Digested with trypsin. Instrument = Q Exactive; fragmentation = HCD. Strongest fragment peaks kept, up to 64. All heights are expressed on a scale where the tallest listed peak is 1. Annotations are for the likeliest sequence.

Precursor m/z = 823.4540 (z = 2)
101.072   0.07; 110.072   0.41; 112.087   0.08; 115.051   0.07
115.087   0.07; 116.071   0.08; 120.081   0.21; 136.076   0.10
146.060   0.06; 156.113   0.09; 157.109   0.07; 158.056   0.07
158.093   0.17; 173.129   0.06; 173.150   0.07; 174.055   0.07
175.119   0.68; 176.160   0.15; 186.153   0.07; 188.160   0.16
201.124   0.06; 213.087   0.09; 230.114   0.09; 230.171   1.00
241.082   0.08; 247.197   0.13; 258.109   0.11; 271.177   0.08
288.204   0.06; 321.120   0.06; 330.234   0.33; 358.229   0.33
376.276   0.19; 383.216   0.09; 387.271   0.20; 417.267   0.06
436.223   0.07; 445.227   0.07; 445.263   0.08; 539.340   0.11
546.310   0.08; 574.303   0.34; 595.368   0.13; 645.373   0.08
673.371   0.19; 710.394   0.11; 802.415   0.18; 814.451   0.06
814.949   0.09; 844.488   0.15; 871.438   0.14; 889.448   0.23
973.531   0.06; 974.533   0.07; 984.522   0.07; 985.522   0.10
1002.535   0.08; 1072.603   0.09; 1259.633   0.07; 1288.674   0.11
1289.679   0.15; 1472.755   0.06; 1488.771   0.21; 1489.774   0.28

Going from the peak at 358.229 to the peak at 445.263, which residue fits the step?
Subtraction gives 87.034, which matches the residue mass of serine (S) (87.032).

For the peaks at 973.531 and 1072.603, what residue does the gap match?
The match is valine (V): gap 99.072, residue mass 99.068.

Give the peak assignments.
{"Q immonium": 101.072, "R-NH3 immonium": 112.087, "y1-H2O": 157.109, "y1-NH3": 158.093, "SI-CO internal": 173.129, "y1": 175.119, "SI internal": 201.124, "QE-CO internal": 230.114, "tag ion": 230.171, "QE internal": 258.109, "y2-NH3": 271.177, "y2": 288.204, "a1": 330.234, "b1": 358.229, "y3": 387.271, "a2": 417.267, "b2": 445.263, "a3": 546.310, "b3": 574.303, "a4": 645.373, "b4": 673.371, "b5": 802.415, "p-H2O++": 814.451, "p-H2O++ isotope": 814.949, "y7": 844.488, "b6-H2O": 871.438, "b6": 889.448, "y8": 973.531, "a7": 974.533, "b7-H2O": 984.522, "b7": 1002.535, "y9": 1072.603, "b9": 1259.633, "y11": 1288.674, "y11 isotope": 1289.679}

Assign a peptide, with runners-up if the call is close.
[+229.1629]-QSEVESIQEVLR
Match confidence: confident, 99%